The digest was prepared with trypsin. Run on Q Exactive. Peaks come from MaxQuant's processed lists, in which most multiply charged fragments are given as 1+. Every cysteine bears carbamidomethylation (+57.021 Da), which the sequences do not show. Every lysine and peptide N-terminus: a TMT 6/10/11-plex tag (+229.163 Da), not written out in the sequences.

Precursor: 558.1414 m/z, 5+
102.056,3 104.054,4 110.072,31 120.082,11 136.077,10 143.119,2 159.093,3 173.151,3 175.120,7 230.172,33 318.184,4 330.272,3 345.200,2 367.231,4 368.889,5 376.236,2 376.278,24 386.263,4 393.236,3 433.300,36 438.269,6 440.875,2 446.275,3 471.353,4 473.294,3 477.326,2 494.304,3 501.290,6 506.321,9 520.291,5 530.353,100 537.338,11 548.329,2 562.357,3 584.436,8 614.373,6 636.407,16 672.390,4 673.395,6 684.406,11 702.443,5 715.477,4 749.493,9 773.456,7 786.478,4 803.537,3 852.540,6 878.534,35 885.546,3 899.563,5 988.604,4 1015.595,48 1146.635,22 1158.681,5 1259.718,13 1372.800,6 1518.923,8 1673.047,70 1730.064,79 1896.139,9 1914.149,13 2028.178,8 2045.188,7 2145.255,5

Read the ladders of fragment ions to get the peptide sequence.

A precursor at m/z 558.1414 with charge 5+ means a neutral mass of 2785.671 Da.

y series | from C-terminus | start H2O + H+ (19.018):
y1 376.278: +357.260 = K(+229.16)
y2 433.300: +57.022 = G
y3 530.353: +97.053 = P
Interval from the last y ion to the full peptide (MH+): 2256.32 = a stretch of undetermined residues

b ladder from the N-terminus, baseline proton = 1.007:
b1 367.231: +366.224 = H with the terminal +229.16
b2 438.269: +71.038 = A
b3 537.338: +99.069 = V
b4 636.407: +99.069 = V
b5 749.493: +113.086 = L/I
b6 878.534: +129.041 = E
b7 1015.595: +137.061 = H
b8 1146.635: +131.040 = M
b9 1259.718: +113.083 = L/I
b10 1372.800: +113.082 = L/I
b11 1730.064: +357.264 = K(+229.16)
b13 1914.149: +184.085 = perhaps P + S (order unknown)
b14 2045.188: +131.039 = M

Joining the ladders at b 2045.188 and y 530.353: 212.14 = perhaps L/I + V (order unknown)

Result: HAVVLEHMLLK[184.085 Da]M[212.14 Da]PGK, incomplete where a mass is shown. Mass does not tell L from I, so L stands for either.

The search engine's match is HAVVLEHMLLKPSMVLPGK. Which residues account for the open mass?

184.085 = PS (calculated 184.085)
212.14 = VL (calculated 212.152)
Whole peptide: calculated 2785.668 Da, measured 2785.671.

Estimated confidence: 0.99
Marked peaks:
376.28 y_1 +K
433.30 y_2 +G
530.35 y_3 +P
367.23 b_1 +H
438.27 b_2 +A
537.34 b_3 +V
636.41 b_4 +V
749.49 b_5 +L
878.53 b_6 +E
1015.60 b_7 +H
1146.64 b_8 +M
1259.72 b_9 +L
1372.80 b_10 +L
1730.06 b_11 +K
1914.15 b_13 +PS
2045.19 b_14 +M
1896.14 b_13-H2O
2028.18 b_14-NH3
471.35 LK internal
584.44 LLK internal
673.40 KPSM internal
715.48 MLLK internal
102.06 imm E
104.05 imm M
110.07 imm H
230.17 cleaved tag